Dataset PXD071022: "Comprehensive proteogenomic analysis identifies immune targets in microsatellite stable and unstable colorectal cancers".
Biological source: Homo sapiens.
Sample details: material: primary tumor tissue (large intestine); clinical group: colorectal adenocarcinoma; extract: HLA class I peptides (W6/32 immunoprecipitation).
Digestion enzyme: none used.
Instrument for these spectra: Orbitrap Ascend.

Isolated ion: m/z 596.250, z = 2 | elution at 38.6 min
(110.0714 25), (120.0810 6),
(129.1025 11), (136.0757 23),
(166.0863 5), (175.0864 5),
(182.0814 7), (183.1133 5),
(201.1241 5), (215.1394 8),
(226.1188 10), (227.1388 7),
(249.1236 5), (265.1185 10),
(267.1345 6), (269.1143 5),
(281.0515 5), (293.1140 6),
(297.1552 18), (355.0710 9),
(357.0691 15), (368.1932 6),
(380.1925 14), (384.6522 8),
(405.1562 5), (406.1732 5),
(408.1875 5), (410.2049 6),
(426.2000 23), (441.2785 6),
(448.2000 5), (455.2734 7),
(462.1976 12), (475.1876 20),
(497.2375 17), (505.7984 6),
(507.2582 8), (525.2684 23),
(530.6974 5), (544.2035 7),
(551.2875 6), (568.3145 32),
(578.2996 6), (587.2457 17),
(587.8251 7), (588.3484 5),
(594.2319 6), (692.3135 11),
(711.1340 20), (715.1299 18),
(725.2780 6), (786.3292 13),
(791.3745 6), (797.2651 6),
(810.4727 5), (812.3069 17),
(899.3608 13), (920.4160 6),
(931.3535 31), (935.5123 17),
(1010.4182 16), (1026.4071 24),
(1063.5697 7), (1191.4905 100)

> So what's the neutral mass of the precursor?
With 1.00728 as the proton mass, (m/z − 1.00728) × 2 = 1190.485 Da.

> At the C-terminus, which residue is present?
Y, tyrosine.

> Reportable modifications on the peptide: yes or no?
No reportable modification.

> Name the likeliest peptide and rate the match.
LEHSMGMHSY
ID confidence: 99%
Competing matches: none

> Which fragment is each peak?
110.0714 H immonium, 136.0757 Y immonium, 182.0814 y1+, 215.1394 a2+, 269.1143 y2+, 380.1925 b3+, 406.1732 y3+, 462.1976 b8++, 475.1876 y8++, 587.2457 prec-H2O++, 594.2319 y5+, 725.2780 y6+, 786.3292 b7+, 812.3069 y7+, 931.3535 y8-H2O+, 1010.4182 b9+, 1191.4905 prec+

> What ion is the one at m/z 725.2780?
Ion: y6+. m/z: 725.2780. Corresponds to the last 6 residues (MGMHSY), charge 1+.